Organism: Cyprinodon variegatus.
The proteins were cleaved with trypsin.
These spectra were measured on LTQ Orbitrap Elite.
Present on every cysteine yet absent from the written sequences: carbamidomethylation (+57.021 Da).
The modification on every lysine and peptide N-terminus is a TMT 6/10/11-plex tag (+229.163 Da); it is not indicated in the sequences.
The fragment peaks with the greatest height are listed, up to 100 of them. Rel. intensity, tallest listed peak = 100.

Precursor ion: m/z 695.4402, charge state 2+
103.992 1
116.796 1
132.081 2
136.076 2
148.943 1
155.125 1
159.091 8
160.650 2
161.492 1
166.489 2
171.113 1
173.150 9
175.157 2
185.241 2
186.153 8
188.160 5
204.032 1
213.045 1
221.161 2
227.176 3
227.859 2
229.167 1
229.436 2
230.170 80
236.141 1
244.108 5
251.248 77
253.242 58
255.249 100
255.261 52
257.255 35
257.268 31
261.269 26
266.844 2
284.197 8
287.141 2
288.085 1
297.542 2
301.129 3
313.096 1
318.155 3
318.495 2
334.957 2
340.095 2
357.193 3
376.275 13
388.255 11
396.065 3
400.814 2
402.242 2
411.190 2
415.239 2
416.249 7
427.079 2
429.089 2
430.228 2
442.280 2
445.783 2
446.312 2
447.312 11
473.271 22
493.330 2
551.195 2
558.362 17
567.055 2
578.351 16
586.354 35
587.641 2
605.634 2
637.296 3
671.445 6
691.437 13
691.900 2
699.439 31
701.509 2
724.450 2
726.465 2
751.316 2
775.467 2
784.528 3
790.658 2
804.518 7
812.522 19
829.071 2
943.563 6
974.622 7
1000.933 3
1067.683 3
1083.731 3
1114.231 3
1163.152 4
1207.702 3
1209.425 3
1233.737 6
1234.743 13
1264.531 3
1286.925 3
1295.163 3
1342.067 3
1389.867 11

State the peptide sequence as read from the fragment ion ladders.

For precursor m/z 695.4402 and charge 2+: neutral mass 1388.866 Da.

y series, C-terminal residue first, counted from water plus a proton (19.018):
y1 376.275: +357.257 = K(+229.16)
y2 447.312: +71.037 = A
y3 578.351: +131.039 = M
y4 691.437: +113.086 = L/I
y5 804.518: +113.081 = L/I
y7 974.622: +170.104 = perhaps A + V, or G + L/I (order unknown)
Last y ion to whole peptide (MH+): 415.25 = W with the terminal +229.16

Series: b; read from: N-terminus; start: a proton (1.007):
b1 416.249: +415.242 = W with the terminal +229.16
b2 473.271: +57.022 = G
b3 586.354: +113.083 = L/I
b4 699.439: +113.085 = L/I
b5 812.522: +113.083 = L/I
b6 943.563: +131.041 = M
MH+ less water exceeds the last b ion by 428.30, corresponding to perhaps A + K(+229.16) (order unknown)

matched_peptide = WGLLLMAK; calculated_mass = 1388.862 Da. The ladders do not distinguish L from I.

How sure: almost certain, 99%
Annotation: immonium W 159.091, intact tag 230.170, GLL internal 284.197, y1 376.275, a1 388.255, b1 416.249, y2 447.312, b2 473.271, a3 558.362, y3 578.351, b3 586.354, a4 671.445, y4 691.437, b4 699.439, a5 784.528, y5 804.518, b5 812.522, b6 943.563, y7 974.622, precursor 1389.867